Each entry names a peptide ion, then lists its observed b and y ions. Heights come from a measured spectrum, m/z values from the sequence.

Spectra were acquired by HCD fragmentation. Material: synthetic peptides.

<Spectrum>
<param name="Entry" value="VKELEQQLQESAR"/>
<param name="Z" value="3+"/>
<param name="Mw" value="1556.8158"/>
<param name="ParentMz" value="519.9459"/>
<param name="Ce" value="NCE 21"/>
<moz>175.119 228.171 231.619 246.156 295.648 333.188 352.190 357.213 364.203 416.220 428.232 462.231 470.297 480.249 484.774 544.770 548.803 590.289 599.340 601.312 613.325 656.841 665.833 703.373 727.398 729.881 831.432 855.457 968.541</moz>
<relInt>3 10 1 4 13 20 15 3 10 8 40 62 11 14 31 8 19 100 13 2 7 2 7 27 9 5 6 26 8</relInt>
<assignment>"y1+" "b2+" "y4++" "y2+" "y5++" "y3+" "y6++" "b3+" "b6++" "y7++" "b7++" "y4+" "b4+" "y8++" "b8++" "y9++" "b9++" "y5+" "b5+" "y10++" "b10++" "b11++" "y11++" "y6+" "b6+" "y12++" "y7+" "b7+" "b8+"</assignment>
</Spectrum>

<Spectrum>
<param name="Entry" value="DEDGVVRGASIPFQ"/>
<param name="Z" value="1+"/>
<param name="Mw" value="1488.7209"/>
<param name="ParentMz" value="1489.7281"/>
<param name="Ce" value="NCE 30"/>
<moz>294.145 391.198 417.125 504.282 516.194 615.262 771.363 828.385 875.473 899.422 974.542 986.454 1099.538 1130.632 1245.659 1343.659 1374.701</moz>
<relInt>2 11 3 5 6 4 12 2 4 1 2 7 8 100 13 8 38</relInt>
<assignment>"y2+" "y3+" "b4+" "y4+" "b5+" "b6+" "b7+" "b8+" "y8+" "b9+" "y9+" "b10+" "b11+" "y11+" "y12+" "b13+" "y13+"</assignment>
</Spectrum>

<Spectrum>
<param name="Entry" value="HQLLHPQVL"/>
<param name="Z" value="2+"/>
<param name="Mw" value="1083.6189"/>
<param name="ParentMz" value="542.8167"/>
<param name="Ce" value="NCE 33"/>
<moz>132.102 231.170 266.125 315.180 359.229 363.706 379.209 427.735 456.282 474.287 477.269 492.293 593.341 629.352 706.425 726.405 819.509 854.463 947.567</moz>
<relInt>6 4 36 23 4 9 22 100 44 5 22 49 6 69 2 2 11 3 10</relInt>
<assignment>"y1+" "y2+" "b2+" "b5++" "y3+" "b6++" "b3+" "b7++" "y4+" "y8++" "b8++" "b4+" "y5+" "b5+" "y6+" "b6+" "y7+" "b7+" "y8+"</assignment>
</Spectrum>

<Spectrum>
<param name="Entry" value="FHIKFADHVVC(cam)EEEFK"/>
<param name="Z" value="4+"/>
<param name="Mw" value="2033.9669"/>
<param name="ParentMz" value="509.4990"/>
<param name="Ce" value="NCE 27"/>
<moz>147.113 263.660 285.135 294.181 332.840 337.195 365.863 398.219 398.885 421.173 423.224 452.229 470.708 495.243 498.756 503.894 526.314 538.257 548.290 552.266 584.287 588.771 597.825 629.973 646.285 677.840 681.309 681.803 742.361 755.338 806.882 819.385 841.340 871.404 940.408 996.505 1039.476</moz>
<relInt>19 2 41 39 4 4 9 17 9 13 15 13 9 6 85 4 2 4 100 31 13 4 50 28 4 19 33 9 22 13 13 2 65 9 15 2 2</relInt>
<assignment>"y1+" "b4++" "b2+" "y2+" "b8+++" "b5++" "b9+++" "b3+" "b10+++" "y6++" "y3+" "b11+++" "y7++" "b12+++" "b8++" "y12+++" "b4+" "b13+++" "b9++" "y4+" "y14+++" "y9++" "b10++" "y15+++" "y10++" "b11++" "y5+" "y11++" "b12++" "y12++" "b13++" "y13++" "y6+" "b14++" "y7+" "b8+" "y8+"</assignment>
</Spectrum>

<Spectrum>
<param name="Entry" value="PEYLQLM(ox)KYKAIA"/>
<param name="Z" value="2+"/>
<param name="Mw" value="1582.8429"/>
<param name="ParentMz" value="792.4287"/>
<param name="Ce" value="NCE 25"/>
<moz>203.139 227.103 274.176 390.166 402.271 503.250 565.334 591.797 631.309 655.844 679.381 691.363 693.429 743.902 744.393 747.905 840.465 891.428 953.549 1019.523 1081.607 1182.586 1194.692 1310.681 1357.755</moz>
<relInt>2 12 1 14 5 6 3 2 7 25 8 59 3 2 7 100 3 2 5 3 5 5 3 2 2</relInt>
<assignment>"y2+" "b2+" "y3+" "b3+" "y4+" "b4+" "y5+" "b9++" "b5+" "b10++" "y11++" "b11++" "y6+" "y12++" "b6+" "b12++" "y7+" "b7+" "y8+" "b8+" "y9+" "b9+" "y10+" "b10+" "y11+"</assignment>
</Spectrum>

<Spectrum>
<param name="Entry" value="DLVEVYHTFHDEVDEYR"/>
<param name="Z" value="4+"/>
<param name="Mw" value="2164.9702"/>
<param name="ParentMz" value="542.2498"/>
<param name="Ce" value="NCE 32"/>
<moz>175.119 229.118 328.187 338.182 467.225 483.213 531.728 537.567 570.590 582.252 613.604 646.627 655.786 681.320 724.315 805.847 810.363 855.381 919.903 925.390 1062.449 1209.517 1310.565</moz>
<relInt>12 100 10 30 14 5 19 4 17 23 17 18 16 17 36 34 16 33 15 29 11 11 4</relInt>
<assignment>"y1+" "b2+" "b3+" "y2+" "y3+" "y11+++" "y8++" "y12+++" "y13+++" "y4+" "y14+++" "y15+++" "y10++" "y5+" "y11++" "y12++" "y6+" "y13++" "y14++" "y7+" "y8+" "y9+" "y10+"</assignment>
</Spectrum>